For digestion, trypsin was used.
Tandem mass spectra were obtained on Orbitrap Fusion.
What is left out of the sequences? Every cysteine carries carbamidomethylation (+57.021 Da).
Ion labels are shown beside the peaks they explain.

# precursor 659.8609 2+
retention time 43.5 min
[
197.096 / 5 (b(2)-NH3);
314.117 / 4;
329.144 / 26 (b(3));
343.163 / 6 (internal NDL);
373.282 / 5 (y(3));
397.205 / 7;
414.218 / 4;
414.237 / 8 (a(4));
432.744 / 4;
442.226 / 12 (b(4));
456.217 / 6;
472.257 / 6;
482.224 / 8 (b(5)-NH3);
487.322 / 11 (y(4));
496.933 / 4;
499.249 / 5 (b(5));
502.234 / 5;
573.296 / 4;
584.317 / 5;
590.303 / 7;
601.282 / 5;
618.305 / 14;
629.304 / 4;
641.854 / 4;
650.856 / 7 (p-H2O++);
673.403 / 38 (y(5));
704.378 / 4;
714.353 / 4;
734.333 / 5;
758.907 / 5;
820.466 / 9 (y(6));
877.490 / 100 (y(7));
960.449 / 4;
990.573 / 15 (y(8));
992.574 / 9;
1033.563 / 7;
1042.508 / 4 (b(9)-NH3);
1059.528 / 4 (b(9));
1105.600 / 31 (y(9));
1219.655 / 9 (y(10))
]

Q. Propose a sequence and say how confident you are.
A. VNDLGFWNLIK (99%)